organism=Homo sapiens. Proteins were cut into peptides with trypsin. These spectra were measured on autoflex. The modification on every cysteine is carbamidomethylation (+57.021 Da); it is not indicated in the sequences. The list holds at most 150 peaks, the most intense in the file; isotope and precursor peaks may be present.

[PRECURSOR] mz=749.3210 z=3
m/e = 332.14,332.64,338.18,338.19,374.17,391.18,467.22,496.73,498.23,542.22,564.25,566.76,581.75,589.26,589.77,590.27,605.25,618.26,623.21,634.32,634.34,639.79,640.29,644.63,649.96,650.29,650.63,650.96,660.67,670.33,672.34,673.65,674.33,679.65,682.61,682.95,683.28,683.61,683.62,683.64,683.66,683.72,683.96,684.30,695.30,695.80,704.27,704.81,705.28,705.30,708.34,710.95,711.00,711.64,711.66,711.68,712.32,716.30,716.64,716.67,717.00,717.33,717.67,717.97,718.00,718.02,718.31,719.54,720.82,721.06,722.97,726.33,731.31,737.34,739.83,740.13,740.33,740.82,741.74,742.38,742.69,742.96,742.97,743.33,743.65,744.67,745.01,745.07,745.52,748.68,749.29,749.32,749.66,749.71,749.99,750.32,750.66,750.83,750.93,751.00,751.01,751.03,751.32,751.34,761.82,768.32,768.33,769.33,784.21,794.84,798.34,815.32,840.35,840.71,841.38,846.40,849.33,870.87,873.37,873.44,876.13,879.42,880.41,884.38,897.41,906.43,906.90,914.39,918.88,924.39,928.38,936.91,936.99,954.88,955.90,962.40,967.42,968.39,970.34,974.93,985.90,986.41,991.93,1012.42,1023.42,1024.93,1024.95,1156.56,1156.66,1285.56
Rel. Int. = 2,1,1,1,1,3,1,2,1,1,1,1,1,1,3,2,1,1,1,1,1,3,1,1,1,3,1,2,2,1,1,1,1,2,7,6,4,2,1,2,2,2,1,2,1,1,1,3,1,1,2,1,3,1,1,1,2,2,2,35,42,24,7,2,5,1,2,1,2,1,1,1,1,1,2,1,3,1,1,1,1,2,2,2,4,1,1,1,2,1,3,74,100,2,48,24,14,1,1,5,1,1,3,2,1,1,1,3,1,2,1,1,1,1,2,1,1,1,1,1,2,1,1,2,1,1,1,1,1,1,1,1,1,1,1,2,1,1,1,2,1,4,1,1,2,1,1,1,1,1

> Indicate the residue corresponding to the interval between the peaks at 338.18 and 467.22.
The gap amounts to 129.04; the matching residue is glutamate (E) at residue mass 129.04.

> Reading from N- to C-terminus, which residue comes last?
Residue: lysine (K).

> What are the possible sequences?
{"VTHETSAHEGQTEAPS(ph)IDEK": 0.99}

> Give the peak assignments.
338.18: b3; 391.18: y3; 467.22: b4; 496.73: b9++; 589.26: b11++; 639.79: b12++; 640.29: b12++ isotope; 670.33: y6-H3PO4; 682.61: y18+++; 682.95: y18+++ isotope; 683.28: y18+++ 2nd isotope; 683.62: y18+++ 3rd isotope; 695.30: b13-H2O++; 695.80: b13-H2O++ isotope; 708.34: b7-H2O; 716.30: y19+++; 716.67: precursor-H3PO4+++; 717.00: precursor-H3PO4+++ isotope; 717.33: precursor-H3PO4+++ 2nd isotope; 717.67: precursor-H3PO4+++ 3rd isotope; 726.33: b7; 731.31: b14-NH3++; 739.83: b14++; 743.33: precursor-H2O+++; 743.65: precursor-NH3+++; 749.32: precursor+++; 749.66: precursor+++ isotope; 749.99: precursor+++ 2nd isotope; 750.32: precursor+++ 3rd isotope; 768.32: y6; 841.38: y16-H3PO4++; 879.42: b17-H3PO4++; 928.38: b17++; 936.91: b18-H3PO4++; 954.88: y17++; 968.39: y8; 985.90: b18++; 1023.42: y18++; 1024.95: y19-H3PO4++; 1156.56: y11-H3PO4; 1285.56: y12-H3PO4